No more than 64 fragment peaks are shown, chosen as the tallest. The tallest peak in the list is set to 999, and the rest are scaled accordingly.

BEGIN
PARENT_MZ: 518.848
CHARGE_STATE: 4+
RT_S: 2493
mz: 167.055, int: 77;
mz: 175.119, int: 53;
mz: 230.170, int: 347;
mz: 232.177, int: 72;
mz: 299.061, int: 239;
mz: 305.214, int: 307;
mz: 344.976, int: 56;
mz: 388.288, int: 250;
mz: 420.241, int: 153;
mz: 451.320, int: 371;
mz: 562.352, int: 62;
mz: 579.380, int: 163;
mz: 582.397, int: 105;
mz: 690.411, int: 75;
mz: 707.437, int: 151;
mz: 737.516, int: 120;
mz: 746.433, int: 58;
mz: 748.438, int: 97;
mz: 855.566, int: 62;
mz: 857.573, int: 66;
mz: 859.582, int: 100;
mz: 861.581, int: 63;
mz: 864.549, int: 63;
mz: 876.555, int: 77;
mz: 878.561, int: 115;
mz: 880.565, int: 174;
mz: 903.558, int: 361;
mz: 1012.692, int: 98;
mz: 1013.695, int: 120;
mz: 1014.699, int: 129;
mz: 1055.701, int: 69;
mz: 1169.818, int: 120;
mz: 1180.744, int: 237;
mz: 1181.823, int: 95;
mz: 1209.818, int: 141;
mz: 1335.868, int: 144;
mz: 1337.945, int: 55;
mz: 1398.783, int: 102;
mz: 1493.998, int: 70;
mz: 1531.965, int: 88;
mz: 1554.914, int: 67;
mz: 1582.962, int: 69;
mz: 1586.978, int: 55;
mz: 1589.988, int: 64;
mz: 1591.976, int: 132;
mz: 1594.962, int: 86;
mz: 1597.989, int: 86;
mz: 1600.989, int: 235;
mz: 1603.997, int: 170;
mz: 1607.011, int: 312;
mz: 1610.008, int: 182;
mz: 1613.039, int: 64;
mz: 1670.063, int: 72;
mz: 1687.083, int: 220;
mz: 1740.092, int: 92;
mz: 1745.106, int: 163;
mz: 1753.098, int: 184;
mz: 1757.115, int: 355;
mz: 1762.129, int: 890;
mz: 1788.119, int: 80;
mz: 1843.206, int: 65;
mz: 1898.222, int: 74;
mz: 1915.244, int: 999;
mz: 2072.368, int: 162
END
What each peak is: whole tag (305.21) | y1 (451.32) | y2-NH3 (562.35) | y2 (579.38) | y3-NH3 (690.41) | y3 (707.44) | b1 (737.52) | y5 (903.56) | b2 (1169.82) | y6 (1335.87) | b5 (1494.00) | p (2072.37)
Match: [+304.2071]-K[+304.2071]K[+304.2071]PVQQK[+304.2071]
Conf.: firm, 99%
Molecular formula: C70[13C]28H170N16[15N]8O22; Matched intensity: 21%; Backbone bonds with an ion: 5 of 6; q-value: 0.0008; Precursor neutral mass: 2071.363 Da; Order taken from the database: P3-V4

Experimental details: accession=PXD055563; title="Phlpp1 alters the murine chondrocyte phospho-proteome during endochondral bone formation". Taxonomy: Mus musculus. Sample conditions: material: chondrocytes; extract: total protein (unenriched); fraction: 02. Proteolysis was carried out with trypsin. Acquired on Orbitrap Fusion Lumos.